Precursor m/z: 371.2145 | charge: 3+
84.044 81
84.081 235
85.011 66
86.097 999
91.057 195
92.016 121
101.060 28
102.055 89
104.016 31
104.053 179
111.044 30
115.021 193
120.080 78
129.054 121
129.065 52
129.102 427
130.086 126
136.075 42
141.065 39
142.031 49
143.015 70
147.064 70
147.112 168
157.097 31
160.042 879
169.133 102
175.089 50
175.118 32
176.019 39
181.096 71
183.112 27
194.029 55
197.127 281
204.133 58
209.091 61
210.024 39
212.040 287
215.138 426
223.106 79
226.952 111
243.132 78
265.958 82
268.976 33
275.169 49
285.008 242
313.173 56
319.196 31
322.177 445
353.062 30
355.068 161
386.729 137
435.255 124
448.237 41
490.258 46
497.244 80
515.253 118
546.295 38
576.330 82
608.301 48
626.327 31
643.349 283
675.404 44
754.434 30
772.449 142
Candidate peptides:
#1 IEPPVKEATK [99%]
Modifications: none; Theoretical neutral mass: 1110.6285 Da; Matched intensity: 43%; Backbone bonds with an ion: 7 of 9; Protein: Uncharacterized protein (NITMOv2_3924, A0A0K2GHH2); Order not shown by the fragments: I1-E2, A8-T9
Interpreted peaks:
84.044 81 imm E-H2O
84.081 235 imm K-NH3
85.011 66 unknown
86.097 999 imm L/I
91.057 195 unknown
92.016 121 unknown
101.060 28 unknown
102.055 89 imm E
104.016 31 unknown
104.053 179 unknown
111.044 30 unknown
115.021 193 unknown
120.080 78 unknown
129.054 121 unknown
129.065 52 unknown
129.102 427 y1-H2O
130.086 126 y1-NH3
136.075 42 unknown
141.065 39 unknown
142.031 49 unknown
143.015 70 unknown
147.064 70 unknown
147.112 168 y1
157.097 31 unknown
160.042 879 unknown
169.133 102 unknown
175.089 50 unknown
175.118 32 unknown
176.019 39 unknown
181.096 71 unknown
183.112 27 unknown
194.029 55 unknown
197.127 281 unknown
204.133 58 unknown
209.091 61 unknown
210.024 39 unknown
212.040 287 unknown
215.138 426 a2
223.106 79 unknown
226.952 111 unknown
243.132 78 b2
265.958 82 unknown
268.976 33 unknown
275.169 49 unknown
285.008 242 unknown
313.173 56 unknown
319.196 31 y3
322.177 445 b3-H2O
353.062 30 unknown
355.068 161 unknown
386.729 137 y7++
435.255 124 y8++
448.237 41 y4
490.258 46 unknown
497.244 80 unknown
515.253 118 unknown
546.295 38 unknown
576.330 82 y5
608.301 48 unknown
626.327 31 unknown
643.349 283 unknown
675.404 44 y6
754.434 30 y7-H2O
772.449 142 y7

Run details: Sample source (organism): Nitrospira moscoviensis. The sample: run type: fraction series; strain: M-1; genome: NZ_CP011801.1; material: cells; medium: NOB mineral salts medium with nitrite; setting: membrane bioreactor, steady state; extract: soluble protein fraction, high pH reversed-phase fractionated; fraction: high pH fraction 2. The enzyme used for digestion was trypsin. The instrument used was Q Exactive.